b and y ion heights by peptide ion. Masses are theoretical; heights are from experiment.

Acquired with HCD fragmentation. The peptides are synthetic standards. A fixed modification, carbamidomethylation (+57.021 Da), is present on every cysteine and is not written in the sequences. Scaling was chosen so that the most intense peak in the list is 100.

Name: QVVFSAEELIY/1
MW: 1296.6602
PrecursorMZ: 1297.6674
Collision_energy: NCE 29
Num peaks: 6
327.2027 37 b3
474.2711 27 b4
561.3031 26 b5
761.3828 23 b7
890.4254 100 b8
1003.5095 60 b9

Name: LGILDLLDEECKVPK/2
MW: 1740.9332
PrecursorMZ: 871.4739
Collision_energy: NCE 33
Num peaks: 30
147.1128 12 y1
171.1128 9 b2
244.1656 100 y2
284.1969 50 b3
343.2340 10 y3
397.2809 7 b4
471.3289 4 y4
512.3079 32 b5
559.2816 2 y9++
615.8235 5 y10++
625.3920 13 b6
631.3596 7 y5
673.3370 7 y11++
729.8791 15 y12++
738.4760 4 b7
760.4022 7 y6
786.4211 4 y13++
814.9318 7 y14++
853.5029 4 b8
889.4448 12 y7
982.5455 3 b9
1004.4717 29 y8
1111.5881 3 b10
1117.5558 27 y9
1230.6399 11 y10
1271.6188 2 b11
1345.6667 19 y11
1399.7137 4 b12
1458.7509 8 y12
1498.7821 15 b13

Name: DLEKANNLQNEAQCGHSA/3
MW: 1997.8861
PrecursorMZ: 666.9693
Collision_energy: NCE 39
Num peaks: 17
177.0870 10 y2
186.0873 11 y4++
229.1183 89 b2
314.1459 74 y3
358.1609 25 b3
371.1674 32 y4
486.2558 13 b4
531.1980 82 y5
557.2930 52 b5
635.3071 14 b11++
659.2566 22 y6
671.3359 53 b6
730.2937 55 y7
785.3788 100 b7
859.3363 19 y8
898.4629 21 b8
973.3792 28 y9

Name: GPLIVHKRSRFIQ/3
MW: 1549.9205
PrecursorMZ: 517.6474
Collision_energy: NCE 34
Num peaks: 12
147.0764 12 y1
155.0815 37 b2
268.1656 14 b3
381.2496 1 b4
467.7827 4 y7++
536.3121 14 y8++
585.8464 60 y9++
617.3770 2 b6
642.3884 95 y10++
650.3621 2 y5
698.9304 100 y11++
747.4568 2 y12++

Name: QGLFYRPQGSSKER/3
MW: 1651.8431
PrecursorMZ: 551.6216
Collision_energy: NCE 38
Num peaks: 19
175.1190 45 y1
186.0873 10 b2
299.1714 7 b3
304.1616 2 y2
383.2057 2 b6++
396.2039 2 y7++
432.2565 4 y3
444.7303 17 y8++
519.2885 9 y4
522.7809 30 y9++
604.3126 97 y10++
606.3206 5 y5
663.3420 16 y6
677.8467 100 y11++
734.3888 40 y12++
739.8730 4 b13++
762.8995 30 y13++
791.4006 10 y7
888.4534 40 y8

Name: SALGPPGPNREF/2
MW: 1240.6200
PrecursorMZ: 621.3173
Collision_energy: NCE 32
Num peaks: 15
159.0764 10 b2
166.0863 2 y1
272.1605 6 b3
329.1819 5 b4
408.7036 23 y7++
426.2347 1 b5
451.2299 2 y3
457.2299 100 y8++
485.7407 7 y9++
662.3256 9 y5
719.3471 17 y6
816.3999 74 y7
913.4526 38 y8
970.4741 43 y9
1083.5582 4 y10

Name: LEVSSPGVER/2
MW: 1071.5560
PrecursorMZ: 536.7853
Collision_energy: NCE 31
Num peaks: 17
175.1190 12 y1
243.1339 100 b2
279.1557 6 y5++
304.1616 3 y2
322.6718 4 y6++
342.2024 10 b3
403.2299 2 y3
415.7220 4 y8++
429.2344 2 b4
460.2514 4 y4
480.2433 3 y9++
516.2664 2 b5
557.3042 48 y5
644.3362 29 y6
731.3682 88 y7
830.4366 99 y8
959.4792 14 y9

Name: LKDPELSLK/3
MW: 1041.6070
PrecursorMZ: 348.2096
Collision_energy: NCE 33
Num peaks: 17
147.1128 100 y1
174.1181 1 y3++
179.1103 4 b3++
230.6601 2 y4++
242.1863 26 b2
260.1969 42 y2
295.1814 2 y5++
343.7078 6 y6++
347.2289 78 y3
357.2133 56 b3
454.2660 8 b4
460.3130 44 y4
465.2687 3 y8++
583.3086 13 b5
589.3555 8 y5
686.4083 28 y6
801.4352 6 y7

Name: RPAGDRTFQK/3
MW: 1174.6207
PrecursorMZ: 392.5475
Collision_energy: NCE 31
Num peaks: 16
147.1128 33 y1
254.1611 11 b2
325.1983 4 b3
327.1775 25 b6++
340.1979 12 y5++
377.7014 53 b7++
382.2197 4 b4
422.2398 5 y3
451.2356 100 b8++
461.7407 3 y8++
497.2467 25 b5
510.2671 16 y9++
515.2649 95 b9++
523.2875 5 y4
922.4741 5 y8
1019.5269 6 y9